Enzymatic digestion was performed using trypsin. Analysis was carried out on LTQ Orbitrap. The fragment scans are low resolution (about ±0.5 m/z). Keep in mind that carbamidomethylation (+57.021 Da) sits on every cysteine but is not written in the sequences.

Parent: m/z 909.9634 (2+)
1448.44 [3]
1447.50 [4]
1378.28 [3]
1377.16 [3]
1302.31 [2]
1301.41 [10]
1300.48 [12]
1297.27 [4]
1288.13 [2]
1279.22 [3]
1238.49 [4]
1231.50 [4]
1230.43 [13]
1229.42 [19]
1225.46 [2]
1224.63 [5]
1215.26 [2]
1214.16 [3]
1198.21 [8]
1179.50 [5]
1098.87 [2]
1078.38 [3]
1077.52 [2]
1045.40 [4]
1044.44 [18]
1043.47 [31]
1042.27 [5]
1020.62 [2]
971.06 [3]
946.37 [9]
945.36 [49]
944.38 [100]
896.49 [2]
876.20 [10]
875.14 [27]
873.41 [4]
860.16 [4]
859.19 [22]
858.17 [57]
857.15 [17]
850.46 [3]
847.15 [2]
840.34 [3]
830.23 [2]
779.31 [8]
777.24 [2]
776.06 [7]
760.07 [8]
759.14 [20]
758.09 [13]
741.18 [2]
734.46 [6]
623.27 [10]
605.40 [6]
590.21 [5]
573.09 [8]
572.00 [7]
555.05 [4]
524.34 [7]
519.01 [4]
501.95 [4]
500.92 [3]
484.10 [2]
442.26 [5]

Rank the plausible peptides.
{"EGNAFAWVPIEYGPLR": "confident, 99%"}

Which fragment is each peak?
{"442.26": "y4", "944.38": "y8", "1043.47": "y9", "1229.42": "y10", "1300.48": "y11", "1447.50": "y12", "519.01": "b5", "590.21": "b6", "776.06": "b7", "875.14": "b8", "830.23": "y7-NH3", "500.92": "b5-H2O", "501.95": "b5-NH3", "572.00": "b6-H2O", "573.09": "b6-NH3", "758.09": "b7-H2O", "759.14": "b7-NH3", "857.15": "b8-H2O", "858.17": "b8-NH3", "760.07": "b7-NH3 13C", "777.24": "b7 13C", "859.19": "b8-NH3 13C", "876.20": "b8 13C", "945.36": "y8 13C", "1044.44": "y9 13C", "1230.43": "y10 13C", "1301.41": "y11 13C", "1448.44": "y12 13C"}

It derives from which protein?
Metallo-beta-lactamase domain-containing protein (R38712_01335, A0ABN9I214, Ralstonia pickettii), residues 314 to 329; it is shared, with other genes numbering 1.

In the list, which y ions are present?
y4, y8, y9, y10, y11 and y12.

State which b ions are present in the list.
b5, b6, b7 and b8.